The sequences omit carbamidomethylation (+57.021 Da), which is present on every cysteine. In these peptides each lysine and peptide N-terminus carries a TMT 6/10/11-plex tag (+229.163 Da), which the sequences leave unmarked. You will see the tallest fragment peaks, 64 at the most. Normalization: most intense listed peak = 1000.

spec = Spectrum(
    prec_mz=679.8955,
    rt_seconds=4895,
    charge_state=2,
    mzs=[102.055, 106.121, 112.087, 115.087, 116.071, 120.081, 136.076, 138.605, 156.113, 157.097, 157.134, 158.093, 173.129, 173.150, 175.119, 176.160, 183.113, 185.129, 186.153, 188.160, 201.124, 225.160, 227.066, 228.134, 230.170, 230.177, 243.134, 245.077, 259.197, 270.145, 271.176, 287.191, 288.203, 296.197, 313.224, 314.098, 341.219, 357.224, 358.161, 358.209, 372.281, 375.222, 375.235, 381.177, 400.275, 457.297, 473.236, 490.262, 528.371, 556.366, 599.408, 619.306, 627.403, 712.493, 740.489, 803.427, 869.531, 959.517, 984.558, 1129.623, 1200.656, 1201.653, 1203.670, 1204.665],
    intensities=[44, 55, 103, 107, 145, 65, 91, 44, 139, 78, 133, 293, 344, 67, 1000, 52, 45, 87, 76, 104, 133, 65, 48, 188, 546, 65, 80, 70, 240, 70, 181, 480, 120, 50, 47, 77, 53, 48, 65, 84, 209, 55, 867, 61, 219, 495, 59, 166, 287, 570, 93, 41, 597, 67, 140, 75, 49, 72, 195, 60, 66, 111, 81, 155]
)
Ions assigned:
y1+ +R: 175.12
y2+ +L: 288.20
y3+ +S: 375.24
y4+ +D: 490.26
y5+ +E: 619.31
y7+ +AL: 803.43
y9+ +GV: 959.52
b1+ +G: 287.19
b2+ +I: 400.28
b3+ +G: 457.30
b4+ +V: 556.37
b5+ +A: 627.40
b6+ +L: 740.49
b7+ +E: 869.53
b8+ +D: 984.56
y1-NH3+: 158.09
y2-NH3+: 271.18
y3-H2O+: 357.22
y3-NH3+: 358.21
y4-NH3+: 473.24
a1+: 259.20
a2+: 372.28
a4+: 528.37
a5+: 599.41
a6+: 712.49
GV internal: 157.10
AL-CO internal: 157.13
SL-CO internal: 173.13
SL-H2O internal: 183.11
AL internal: 185.13
SL internal: 201.12
ED-H2O internal: 227.07
GVA internal: 228.13
LE internal: 243.13
ED internal: 245.08
IGVA internal: 341.22
LED internal: 358.16
imm(E): 102.06
imm(R-NH3): 112.09
cleaved tag: 230.17
Rank 1: GIGVALEDSLR (near certain)
PTMs: only the fixed ones
Formula: C56[13C]4H104N15[15N]O19
Monoisotopic mass: 1357.7768 Da
Explained intensity: 82%
Bonds covered: 10 of 10
Source protein: DNA primase large subunit (Prim2, Q9VPH2)
Position in protein: 326-336
Taxon: Drosophila melanogaster

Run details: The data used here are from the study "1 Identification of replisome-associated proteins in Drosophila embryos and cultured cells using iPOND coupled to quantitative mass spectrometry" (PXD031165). Organism: Drosophila melanogaster. Experimental condition: material: whole embryos; time: 3-5 h after egg laying (post-MZT); extract: iPOND streptavidin pull-down of EdU-labelled nascent chromatin; multiplexed conditions: EdU pulse and thymidine chase replicates. Protease: trypsin. The method of fragmentation was HCD.